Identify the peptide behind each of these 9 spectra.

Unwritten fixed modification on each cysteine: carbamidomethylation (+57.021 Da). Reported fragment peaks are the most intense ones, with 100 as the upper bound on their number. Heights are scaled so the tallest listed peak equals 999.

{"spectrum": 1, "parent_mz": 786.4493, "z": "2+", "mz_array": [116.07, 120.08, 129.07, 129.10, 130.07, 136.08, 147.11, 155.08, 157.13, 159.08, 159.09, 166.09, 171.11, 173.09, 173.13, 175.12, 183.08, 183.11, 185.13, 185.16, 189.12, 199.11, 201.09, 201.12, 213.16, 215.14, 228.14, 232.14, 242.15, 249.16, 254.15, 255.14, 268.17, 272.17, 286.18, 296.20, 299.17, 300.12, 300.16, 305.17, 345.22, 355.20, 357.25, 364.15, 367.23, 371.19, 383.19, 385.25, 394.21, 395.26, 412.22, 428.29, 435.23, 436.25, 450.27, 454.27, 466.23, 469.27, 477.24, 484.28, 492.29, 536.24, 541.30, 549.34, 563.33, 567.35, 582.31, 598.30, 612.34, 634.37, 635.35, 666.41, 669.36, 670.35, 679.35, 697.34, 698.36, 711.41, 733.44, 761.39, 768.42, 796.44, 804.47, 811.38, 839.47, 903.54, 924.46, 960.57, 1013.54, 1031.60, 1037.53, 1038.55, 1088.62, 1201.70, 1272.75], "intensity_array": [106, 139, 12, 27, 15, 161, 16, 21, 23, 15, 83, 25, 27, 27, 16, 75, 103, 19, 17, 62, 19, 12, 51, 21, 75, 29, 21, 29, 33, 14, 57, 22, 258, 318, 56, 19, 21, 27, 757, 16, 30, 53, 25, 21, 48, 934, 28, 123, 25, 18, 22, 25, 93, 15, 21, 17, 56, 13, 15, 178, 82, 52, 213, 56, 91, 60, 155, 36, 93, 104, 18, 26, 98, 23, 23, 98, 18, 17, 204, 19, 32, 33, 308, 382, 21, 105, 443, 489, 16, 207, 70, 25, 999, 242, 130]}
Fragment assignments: 175.12 is y1, 232.14 is y2, 345.22 is y3, 492.29 is y4, 563.33 is y5, 634.37 is y6, 733.44 is y7, 804.47 is y8, 903.54 is y9, 960.57 is y10, 1031.60 is y11, 1088.62 is y12, 1201.70 is y13, 1272.75 is y14, 201.09 is b2, 300.16 is b3, 371.19 is b4, 484.28 is b5, 541.30 is b6, 612.34 is b7, 669.36 is b8, 768.42 is b9, 839.47 is b10, 183.08 is b2-H2O, 173.09 is a2, 129.07 is GA internal, 157.13 is AI-CO internal, 171.11 is AV internal, 185.13 is AI internal, 228.14 is AGV internal, 242.15 is AVA internal, 299.17 is IGAG internal, 120.08 is imm(F)
Top candidate: [Acetyl]-SAVAIGAGVAVAAFLGR
Probability correct: 99%
Error: +0.6 ppm | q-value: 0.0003

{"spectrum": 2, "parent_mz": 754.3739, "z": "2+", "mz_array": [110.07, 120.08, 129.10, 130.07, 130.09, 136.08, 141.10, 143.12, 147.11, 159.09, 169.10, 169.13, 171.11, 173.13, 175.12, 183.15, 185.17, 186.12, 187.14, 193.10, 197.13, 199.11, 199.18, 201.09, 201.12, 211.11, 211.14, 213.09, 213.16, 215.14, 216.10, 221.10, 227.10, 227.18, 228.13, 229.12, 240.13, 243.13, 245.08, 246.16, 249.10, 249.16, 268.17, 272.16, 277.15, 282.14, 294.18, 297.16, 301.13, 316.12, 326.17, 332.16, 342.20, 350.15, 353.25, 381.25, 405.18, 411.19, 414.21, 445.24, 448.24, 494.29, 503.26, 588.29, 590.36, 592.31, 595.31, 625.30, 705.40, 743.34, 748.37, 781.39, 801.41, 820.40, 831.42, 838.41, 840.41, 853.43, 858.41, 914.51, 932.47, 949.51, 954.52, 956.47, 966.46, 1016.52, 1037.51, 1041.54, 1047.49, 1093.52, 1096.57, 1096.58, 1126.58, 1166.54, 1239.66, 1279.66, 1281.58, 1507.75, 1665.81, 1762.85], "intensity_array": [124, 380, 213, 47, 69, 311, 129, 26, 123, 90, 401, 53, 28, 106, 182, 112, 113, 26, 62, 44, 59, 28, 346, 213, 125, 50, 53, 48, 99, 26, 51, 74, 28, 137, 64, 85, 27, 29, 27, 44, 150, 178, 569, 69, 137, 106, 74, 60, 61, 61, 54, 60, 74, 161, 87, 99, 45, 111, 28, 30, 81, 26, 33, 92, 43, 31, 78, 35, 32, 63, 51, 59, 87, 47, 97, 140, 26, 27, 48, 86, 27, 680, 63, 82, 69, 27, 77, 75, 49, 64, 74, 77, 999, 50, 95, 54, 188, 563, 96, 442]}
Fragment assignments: 147.11 is y1, 448.24 is y4, 595.31 is y5, 781.39 is y6, 838.41 is y7, 966.46 is y8, 1037.51 is y9, 1281.58 is y11, 227.18 is b2, 342.20 is b3, 129.10 is y1-H2O, 130.09 is y1-NH3, 820.40 is y7-H2O, 199.18 is a2, 1507.75 is parent, 120.08 is imm(F), 159.09 is imm(W)
Top candidate: LIDEAQGWFSVDK
Probability correct: 99%
Error: -1.5 ppm | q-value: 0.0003

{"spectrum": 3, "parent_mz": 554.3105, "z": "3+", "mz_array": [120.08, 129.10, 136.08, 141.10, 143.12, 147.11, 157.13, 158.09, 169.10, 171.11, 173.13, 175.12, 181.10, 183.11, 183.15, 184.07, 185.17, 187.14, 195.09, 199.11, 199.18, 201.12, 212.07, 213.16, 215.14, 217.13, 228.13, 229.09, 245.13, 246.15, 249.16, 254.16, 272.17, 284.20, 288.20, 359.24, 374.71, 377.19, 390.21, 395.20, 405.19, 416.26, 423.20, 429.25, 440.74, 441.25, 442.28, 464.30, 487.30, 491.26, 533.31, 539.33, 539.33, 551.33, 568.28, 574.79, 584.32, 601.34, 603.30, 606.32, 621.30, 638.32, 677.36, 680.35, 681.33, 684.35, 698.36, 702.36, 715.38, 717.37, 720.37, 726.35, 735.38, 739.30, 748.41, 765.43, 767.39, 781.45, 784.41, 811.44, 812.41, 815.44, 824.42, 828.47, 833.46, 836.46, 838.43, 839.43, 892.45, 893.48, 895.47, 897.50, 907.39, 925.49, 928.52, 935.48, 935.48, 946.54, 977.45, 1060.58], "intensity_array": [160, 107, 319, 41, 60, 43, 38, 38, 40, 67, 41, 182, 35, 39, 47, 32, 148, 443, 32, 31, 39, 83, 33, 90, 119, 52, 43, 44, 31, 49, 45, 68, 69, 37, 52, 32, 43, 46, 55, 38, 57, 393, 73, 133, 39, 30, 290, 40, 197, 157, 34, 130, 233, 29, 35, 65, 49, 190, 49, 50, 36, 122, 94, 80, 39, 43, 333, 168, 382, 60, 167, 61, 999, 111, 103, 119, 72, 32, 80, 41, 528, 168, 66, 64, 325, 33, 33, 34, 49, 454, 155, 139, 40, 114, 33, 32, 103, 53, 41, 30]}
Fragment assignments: 175.12 is y1, 246.15 is y2, 359.24 is y3, 416.26 is y4, 487.30 is y5, 601.34 is y6, 715.38 is y7, 828.47 is y8, 423.20 is b4, 621.30 is b6, 720.37 is b7, 833.46 is b8, 946.54 is b9, 1060.58 is b10, 158.09 is y1-NH3, 584.32 is y6-NH3, 698.36 is y7-NH3, 811.44 is y8-NH3, 405.19 is b4-H2O, 603.30 is b6-H2O, 702.36 is b7-H2O, 815.44 is b8-H2O, 928.52 is b9-H2O, 201.12 is a2, 395.20 is a4
Top candidate: EVGHPTVLINNAGIAR
Probability correct: 99%
Error: +2.4 ppm | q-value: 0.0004

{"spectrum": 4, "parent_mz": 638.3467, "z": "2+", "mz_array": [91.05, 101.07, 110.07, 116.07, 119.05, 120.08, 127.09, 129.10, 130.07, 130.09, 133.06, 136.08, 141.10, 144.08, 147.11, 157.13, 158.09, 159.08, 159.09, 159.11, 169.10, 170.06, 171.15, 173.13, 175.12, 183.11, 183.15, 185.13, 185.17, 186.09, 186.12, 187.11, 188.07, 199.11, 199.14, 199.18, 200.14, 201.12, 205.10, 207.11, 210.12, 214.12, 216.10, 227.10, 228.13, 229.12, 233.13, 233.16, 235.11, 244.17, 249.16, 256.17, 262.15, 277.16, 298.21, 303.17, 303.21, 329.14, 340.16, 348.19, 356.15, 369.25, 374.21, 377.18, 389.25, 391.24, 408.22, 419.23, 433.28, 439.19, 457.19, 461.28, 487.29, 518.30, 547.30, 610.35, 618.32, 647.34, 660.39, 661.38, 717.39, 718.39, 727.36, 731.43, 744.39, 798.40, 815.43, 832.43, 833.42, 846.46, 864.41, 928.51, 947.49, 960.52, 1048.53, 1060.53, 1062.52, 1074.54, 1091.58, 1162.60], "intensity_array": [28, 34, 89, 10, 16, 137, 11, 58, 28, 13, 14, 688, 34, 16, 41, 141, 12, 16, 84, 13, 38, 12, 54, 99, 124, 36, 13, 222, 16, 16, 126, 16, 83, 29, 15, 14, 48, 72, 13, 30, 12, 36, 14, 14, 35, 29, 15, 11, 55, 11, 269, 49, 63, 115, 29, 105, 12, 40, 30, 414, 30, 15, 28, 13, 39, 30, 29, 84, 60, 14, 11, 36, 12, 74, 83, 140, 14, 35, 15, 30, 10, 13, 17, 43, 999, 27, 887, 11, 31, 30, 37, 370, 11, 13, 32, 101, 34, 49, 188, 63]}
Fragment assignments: 175.12 is y1, 389.25 is y3, 518.30 is y4, 647.34 is y5, 744.39 is y6, 815.43 is y7, 408.22 is y7++, 928.51 is y8, 1091.58 is y9, 1162.60 is y10, 185.13 is b2, 348.19 is b3, 461.28 is b4, 158.09 is y1-NH3, 727.36 is y6-NH3, 798.40 is y7-NH3, 1074.54 is y9-NH3, 157.13 is a2, 433.28 is a4, 141.10 is AP-CO internal, 169.10 is AP internal, 199.11 is PE-CO internal, 207.11 is AY-CO internal, 227.10 is PE internal, 235.11 is AY internal, 249.16 is YI-CO internal, 277.16 is YI internal, 356.15 is PEE internal, 419.23 is AYIA internal, 457.19 is PEET internal, 136.08 is imm(Y)
Top candidate: LAYIAPEETIR
Probability correct: 90%
Error: -6.4 ppm | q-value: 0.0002

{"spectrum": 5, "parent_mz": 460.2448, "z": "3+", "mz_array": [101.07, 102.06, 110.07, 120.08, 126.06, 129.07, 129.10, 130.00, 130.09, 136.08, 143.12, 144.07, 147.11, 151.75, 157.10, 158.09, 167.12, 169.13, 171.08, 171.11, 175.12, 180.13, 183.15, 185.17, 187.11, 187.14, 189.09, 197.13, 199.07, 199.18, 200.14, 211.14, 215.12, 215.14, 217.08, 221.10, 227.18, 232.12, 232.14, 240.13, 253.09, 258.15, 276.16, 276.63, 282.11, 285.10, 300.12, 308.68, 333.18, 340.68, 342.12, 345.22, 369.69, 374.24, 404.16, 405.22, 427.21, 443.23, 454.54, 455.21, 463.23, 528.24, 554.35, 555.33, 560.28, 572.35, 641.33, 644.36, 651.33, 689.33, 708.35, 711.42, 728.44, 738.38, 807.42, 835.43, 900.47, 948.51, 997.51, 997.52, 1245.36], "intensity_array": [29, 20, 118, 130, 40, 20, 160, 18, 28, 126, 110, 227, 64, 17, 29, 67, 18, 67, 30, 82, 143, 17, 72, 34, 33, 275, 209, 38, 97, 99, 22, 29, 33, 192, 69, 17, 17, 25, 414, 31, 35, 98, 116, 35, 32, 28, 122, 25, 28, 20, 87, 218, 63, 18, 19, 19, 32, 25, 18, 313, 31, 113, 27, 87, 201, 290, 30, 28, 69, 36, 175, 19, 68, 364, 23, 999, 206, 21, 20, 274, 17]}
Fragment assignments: 147.11 is y1, 276.16 is y2, 528.24 is y4, 641.33 is y5, 738.38 is y6, 369.69 is y6++, 835.43 is y7, 948.51 is y8, 217.08 is b2, 129.10 is y1-H2O, 130.09 is y1-NH3, 258.15 is y2-H2O, 199.07 is b2-H2O, 300.12 is b3-H2O, 189.09 is a2, 463.23 is PLHD internal, 560.28 is PPLHD internal, 689.33 is PPLHDE internal, 102.06 is imm(E), 110.07 is imm(H)
Top candidate: DTTILPPLHDEK
Probability correct: 99%
Error: -1.0 ppm | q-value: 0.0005

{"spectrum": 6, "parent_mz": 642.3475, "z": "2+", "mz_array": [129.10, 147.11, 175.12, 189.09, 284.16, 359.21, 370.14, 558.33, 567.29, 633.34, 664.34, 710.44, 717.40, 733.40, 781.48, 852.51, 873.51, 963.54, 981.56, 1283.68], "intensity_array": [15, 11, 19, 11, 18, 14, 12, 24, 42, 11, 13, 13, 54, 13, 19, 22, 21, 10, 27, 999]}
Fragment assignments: 175.12 is y1, 717.40 is y7, 359.21 is y7++, 873.51 is y8, 558.33 is y10++, 567.29 is b5, 664.34 is b6, 633.34 is parent-H2O++, 1283.68 is parent
Top candidate: [Gln->pyro-Glu]-QGLERPPPPPGR
Probability correct: 90%
Error: +1.7 ppm | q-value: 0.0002

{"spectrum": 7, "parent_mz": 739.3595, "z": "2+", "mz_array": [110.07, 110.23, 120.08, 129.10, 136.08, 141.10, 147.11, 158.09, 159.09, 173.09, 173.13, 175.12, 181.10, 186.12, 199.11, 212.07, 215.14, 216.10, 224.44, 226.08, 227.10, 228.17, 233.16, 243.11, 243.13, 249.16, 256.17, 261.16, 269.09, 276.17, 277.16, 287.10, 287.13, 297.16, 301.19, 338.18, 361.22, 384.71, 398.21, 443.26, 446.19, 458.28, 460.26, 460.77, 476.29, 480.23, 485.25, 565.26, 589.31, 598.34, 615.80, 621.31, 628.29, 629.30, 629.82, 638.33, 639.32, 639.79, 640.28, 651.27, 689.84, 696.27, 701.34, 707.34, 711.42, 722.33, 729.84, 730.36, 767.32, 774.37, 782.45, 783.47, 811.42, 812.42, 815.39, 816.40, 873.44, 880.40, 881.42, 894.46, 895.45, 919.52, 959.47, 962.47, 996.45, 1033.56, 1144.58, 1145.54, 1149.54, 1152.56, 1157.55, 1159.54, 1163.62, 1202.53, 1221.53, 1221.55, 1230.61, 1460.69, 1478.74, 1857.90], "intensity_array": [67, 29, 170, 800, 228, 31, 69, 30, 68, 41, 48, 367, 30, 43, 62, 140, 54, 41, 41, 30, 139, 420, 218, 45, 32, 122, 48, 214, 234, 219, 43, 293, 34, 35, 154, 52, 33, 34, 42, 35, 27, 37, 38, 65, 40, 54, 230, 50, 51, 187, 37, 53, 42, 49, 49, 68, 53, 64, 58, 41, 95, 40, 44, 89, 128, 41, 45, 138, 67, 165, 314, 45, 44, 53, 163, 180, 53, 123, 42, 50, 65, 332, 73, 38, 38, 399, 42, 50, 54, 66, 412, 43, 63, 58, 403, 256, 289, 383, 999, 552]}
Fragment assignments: 175.12 is y1, 338.18 is y2, 485.25 is y3, 598.34 is y4, 711.42 is y5, 782.45 is y6, 919.52 is y7, 460.26 is y7++, 1033.56 is y8, 638.33 is y10++, 696.27 is b6, 767.32 is b7, 880.40 is b8, 158.09 is y1-NH3, 1144.58 is y9-NH3, 629.82 is y10-NH3++, 730.36 is parent-H2O++, 110.07 is imm(H), 120.08 is imm(F), 136.08 is imm(Y)
Top candidate: SDNQNHAIIFYR
Probability correct: 99%
Error: -4.4 ppm | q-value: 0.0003

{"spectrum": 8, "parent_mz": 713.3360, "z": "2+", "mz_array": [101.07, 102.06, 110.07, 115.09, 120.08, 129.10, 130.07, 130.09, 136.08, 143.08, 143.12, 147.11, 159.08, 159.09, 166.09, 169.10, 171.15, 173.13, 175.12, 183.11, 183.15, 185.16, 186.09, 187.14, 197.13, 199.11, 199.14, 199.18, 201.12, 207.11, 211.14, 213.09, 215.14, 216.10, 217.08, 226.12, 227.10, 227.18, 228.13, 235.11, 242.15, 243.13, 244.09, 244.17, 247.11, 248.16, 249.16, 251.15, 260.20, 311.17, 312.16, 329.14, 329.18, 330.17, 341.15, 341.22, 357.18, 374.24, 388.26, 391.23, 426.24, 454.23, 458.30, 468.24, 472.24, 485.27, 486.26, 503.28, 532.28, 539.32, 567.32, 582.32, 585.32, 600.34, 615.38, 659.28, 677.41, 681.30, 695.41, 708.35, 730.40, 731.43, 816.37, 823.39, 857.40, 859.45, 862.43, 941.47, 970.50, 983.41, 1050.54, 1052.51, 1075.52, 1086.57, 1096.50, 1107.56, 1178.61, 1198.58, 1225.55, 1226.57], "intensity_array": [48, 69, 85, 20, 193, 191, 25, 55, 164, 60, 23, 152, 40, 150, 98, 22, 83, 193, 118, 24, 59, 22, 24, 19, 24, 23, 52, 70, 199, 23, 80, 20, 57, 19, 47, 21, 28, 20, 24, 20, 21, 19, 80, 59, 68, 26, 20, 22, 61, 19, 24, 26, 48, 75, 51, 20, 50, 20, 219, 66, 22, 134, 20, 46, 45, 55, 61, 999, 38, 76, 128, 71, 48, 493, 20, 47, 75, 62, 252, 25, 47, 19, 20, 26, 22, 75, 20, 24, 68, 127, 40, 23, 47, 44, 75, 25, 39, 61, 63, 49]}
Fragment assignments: 147.11 is y1, 391.23 is y3, 708.35 is y6, 823.39 is y7, 983.41 is y8, 1096.50 is y9, 1225.55 is y10, 201.12 is b2, 330.17 is b3, 129.10 is y1-H2O, 130.09 is y1-NH3, 183.11 is b2-H2O, 312.16 is b3-H2O, 173.13 is a2, 102.06 is imm(E), 120.08 is imm(F)
Top candidate: SLEICDETSPFK
Probability correct: 90%
Error: +5.7 ppm | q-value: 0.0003

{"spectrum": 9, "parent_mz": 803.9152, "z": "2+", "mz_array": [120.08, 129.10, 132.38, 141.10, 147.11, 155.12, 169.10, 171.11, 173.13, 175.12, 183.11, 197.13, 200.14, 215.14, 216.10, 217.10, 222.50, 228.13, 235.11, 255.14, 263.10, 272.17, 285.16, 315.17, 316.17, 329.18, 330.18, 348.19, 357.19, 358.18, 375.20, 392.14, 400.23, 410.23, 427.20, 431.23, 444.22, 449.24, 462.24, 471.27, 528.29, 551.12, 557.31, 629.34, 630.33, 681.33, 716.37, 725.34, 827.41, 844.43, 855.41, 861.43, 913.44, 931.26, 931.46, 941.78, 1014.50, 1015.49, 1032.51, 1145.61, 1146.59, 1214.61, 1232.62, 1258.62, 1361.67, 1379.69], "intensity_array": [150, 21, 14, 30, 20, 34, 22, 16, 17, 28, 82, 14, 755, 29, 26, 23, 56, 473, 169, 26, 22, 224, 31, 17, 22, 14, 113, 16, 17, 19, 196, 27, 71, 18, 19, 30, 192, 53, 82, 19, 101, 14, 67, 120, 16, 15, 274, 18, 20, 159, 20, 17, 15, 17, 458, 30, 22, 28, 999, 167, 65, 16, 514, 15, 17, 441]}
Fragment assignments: 175.12 is y1, 272.17 is y2, 400.23 is y3, 471.27 is y4, 528.29 is y5, 629.34 is y6, 716.37 is y7, 844.43 is y8, 931.46 is y9, 1032.51 is y10, 1232.62 is y12, 1379.69 is y13, 228.13 is b2, 375.20 is b3, 462.24 is b4, 255.14 is y2-NH3, 827.41 is y8-NH3, 913.44 is y9-H2O, 1014.50 is y10-H2O, 1015.49 is y10-NH3, 1214.61 is y12-H2O, 1361.67 is y13-H2O, 357.19 is b3-H2O, 358.18 is b3-NH3, 444.22 is b4-H2O, 557.31 is b5-H2O, 200.14 is a2, 197.13 is IT-H2O internal, 215.14 is IT internal, 216.10 is SQ internal, 217.10 is FS-H2O internal, 235.11 is FS internal, 330.18 is IFS-H2O internal, 348.19 is IFS internal, 449.24 is FSIT internal, 120.08 is imm(F)
Top candidate: NIFSITSQSTGAQPR
Probability correct: 99%
Error: +3.0 ppm | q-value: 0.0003

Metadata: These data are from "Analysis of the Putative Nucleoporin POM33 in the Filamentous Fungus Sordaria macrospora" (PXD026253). In terms of species, the sample is from Sordaria macrospora. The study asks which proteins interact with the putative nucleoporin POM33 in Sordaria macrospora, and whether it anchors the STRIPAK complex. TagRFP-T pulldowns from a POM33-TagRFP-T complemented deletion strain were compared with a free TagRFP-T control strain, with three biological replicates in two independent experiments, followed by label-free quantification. Peptides were produced with trypsin as the protease. Recorded on Q Exactive HF. Note that fragments of known charge are reported as if singly charged.